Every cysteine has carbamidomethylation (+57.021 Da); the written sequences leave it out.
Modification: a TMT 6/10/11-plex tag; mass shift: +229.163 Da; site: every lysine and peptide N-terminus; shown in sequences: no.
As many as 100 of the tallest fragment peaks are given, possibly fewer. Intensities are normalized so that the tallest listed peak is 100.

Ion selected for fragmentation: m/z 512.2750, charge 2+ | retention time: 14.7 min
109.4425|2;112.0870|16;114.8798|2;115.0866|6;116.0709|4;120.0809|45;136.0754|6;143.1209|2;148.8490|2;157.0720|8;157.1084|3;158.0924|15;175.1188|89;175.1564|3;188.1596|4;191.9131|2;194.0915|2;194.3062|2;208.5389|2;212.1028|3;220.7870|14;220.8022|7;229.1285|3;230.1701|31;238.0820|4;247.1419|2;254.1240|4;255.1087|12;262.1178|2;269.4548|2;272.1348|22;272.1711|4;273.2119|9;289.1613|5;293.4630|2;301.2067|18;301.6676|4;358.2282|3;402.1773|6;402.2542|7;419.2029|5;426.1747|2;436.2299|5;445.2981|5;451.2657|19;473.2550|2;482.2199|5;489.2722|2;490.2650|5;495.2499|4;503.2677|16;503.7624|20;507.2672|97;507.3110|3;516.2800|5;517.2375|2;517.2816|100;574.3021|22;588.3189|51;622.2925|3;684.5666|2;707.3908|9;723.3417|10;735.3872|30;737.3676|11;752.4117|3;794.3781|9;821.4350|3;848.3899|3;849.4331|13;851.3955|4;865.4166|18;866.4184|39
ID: ATDAFNR
Conf.: 99%
Molecular formula: C41[13C]4H71N12[15N]O14
Calculated monoisotopic mass: 1022.5348 Da
Error: +0.6 ppm
Bond coverage: 6 of 6
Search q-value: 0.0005
Protein match: Nicotinate phosphoribosyltransferase (DQK91_17175, A0A6P1ZCP4)
Residues: 208-214
Organism: Oceanidesulfovibrio marinus
Measured neutral mass: 1022.535 Da
Annotation:
| m/z | ion |
|---|---|
| 112.0870 | imm R-NH3 |
| 120.0809 | imm F |
| 157.1084 | y1-H2O |
| 158.0924 | y1-NH3 |
| 175.1188 | y1 |
| 230.1701 | tag ion |
| 262.1178 | int(FN) |
| 272.1348 | y2-NH3 |
| 273.2119 | a1 |
| 289.1613 | y2 |
| 301.2067 | b1 |
| 402.2542 | b2 |
| 419.2029 | y3-NH3 |
| 436.2299 | y3 |
| 503.2677 | parent-H2O²⁺ |
| 503.7624 | parent-NH3²⁺ |
| 507.2672 | y4 |
| 517.2816 | b3 |
| 588.3189 | b4 |
| 622.2925 | y5 |
| 707.3908 | a5 |
| 723.3417 | y6 |
| 735.3872 | b5 |
| 821.4350 | a6 |
| 849.4331 | b6 |

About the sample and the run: The sample under study is from Oceanidesulfovibrio marinus. Conditions of this sample: run type: fraction series; strain: CS1; material: cells. Proteolytic enzyme: trypsin. Data were collected with HCD fragmentation on Q Exactive Plus.